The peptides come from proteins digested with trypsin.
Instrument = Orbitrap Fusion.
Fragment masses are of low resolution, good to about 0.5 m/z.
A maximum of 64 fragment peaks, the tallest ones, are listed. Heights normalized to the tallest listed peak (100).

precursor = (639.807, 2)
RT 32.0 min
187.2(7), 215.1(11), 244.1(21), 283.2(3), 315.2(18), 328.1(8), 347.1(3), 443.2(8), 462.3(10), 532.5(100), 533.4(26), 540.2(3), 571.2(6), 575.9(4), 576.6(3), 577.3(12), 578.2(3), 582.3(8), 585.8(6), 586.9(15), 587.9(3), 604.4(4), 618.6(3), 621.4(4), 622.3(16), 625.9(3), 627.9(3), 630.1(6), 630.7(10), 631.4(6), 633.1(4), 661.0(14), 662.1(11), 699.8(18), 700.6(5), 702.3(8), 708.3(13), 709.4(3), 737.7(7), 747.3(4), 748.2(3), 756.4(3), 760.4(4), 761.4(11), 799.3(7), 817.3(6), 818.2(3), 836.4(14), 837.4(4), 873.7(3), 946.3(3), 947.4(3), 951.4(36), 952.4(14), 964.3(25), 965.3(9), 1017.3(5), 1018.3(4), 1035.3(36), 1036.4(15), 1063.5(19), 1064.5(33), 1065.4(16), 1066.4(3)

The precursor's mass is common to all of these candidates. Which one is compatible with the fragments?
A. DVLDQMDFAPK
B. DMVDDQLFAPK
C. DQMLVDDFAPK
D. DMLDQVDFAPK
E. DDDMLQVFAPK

Option A, DVLDQMDFAPK. The b and y ions that match come to 18 for A, 9 for B, 11 for C, 9 for D and 7 for E.

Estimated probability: 0.99
Labelled peaks:
187.2  a2+
215.1  b2+
244.1  y2+
315.2  y3+
328.1  b3+
443.2  b4+
462.3  y4+
532.5  y9++
571.2  b5+
577.3  y5+
578.2  y5+ isotope
582.3  y10++
630.7  p-H2O++
702.3  b6+
708.3  y6+
709.4  y6+ isotope
799.3  b7-H2O+
817.3  b7+
818.2  b7+ isotope
836.4  y7+
837.4  y7+ isotope
946.3  b8-H2O+
947.4  b8-NH3+
951.4  y8+
952.4  y8+ isotope
964.3  b8+
965.3  b8+ isotope
1017.3  b9-H2O+
1035.3  b9+
1036.4  b9+ isotope
1064.5  y9+
1065.4  y9+ isotope